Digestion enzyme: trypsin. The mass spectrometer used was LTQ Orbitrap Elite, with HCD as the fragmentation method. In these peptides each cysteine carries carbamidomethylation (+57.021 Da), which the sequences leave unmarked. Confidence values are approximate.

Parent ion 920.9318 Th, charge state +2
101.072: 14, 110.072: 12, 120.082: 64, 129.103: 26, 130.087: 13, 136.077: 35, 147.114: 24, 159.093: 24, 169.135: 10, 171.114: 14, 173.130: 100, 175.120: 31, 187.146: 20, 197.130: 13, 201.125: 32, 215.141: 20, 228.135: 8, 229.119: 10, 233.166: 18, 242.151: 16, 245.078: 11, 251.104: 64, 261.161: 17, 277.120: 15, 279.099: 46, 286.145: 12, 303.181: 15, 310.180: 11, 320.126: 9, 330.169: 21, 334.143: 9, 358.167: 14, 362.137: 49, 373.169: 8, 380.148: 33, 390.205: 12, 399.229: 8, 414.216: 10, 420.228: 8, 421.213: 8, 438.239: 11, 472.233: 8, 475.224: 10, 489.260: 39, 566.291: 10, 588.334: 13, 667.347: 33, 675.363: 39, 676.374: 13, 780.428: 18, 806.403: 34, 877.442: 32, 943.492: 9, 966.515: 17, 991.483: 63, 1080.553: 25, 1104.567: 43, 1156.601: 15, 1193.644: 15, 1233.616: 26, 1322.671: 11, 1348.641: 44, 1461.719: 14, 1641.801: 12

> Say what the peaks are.
y1 at 175.120, y2 at 303.181, y3 at 489.260, y4 at 588.334, y5 at 675.363, y6 at 806.403, y7 at 877.442, y8 at 991.483, y9 at 1104.567, y10 at 1233.616, y11 at 1348.641, y12 at 1461.719, b2 at 279.099, b3 at 380.148, y3-17 at 472.233, b3-18 at 362.137, b4-18 at 475.224, a2 at 251.104, int. TL-28 at 187.146, int. TL-18 at 197.130, int. TL at 215.141, int. LN at 228.135, int. LD at 229.119, int. DE at 245.078, int. TLD at 330.169, int. VWQ at 414.216, Imm-Q at 101.072, Imm-Y at 136.077, Imm-W at 159.093

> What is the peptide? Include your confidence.
DYTLDELNAMSVWQR
Confidence: confident, 99%
Probably co-isolated: TVGDFELNWITQQYK/2 at m/z 921.46, with y1 at 147.114, b2 at 201.125, y2 at 310.180, y3 at 438.239, y5 at 667.347, y6 at 780.428, y7 at 966.515, y8 at 1080.553, y9 at 1193.644, y13 at 1641.801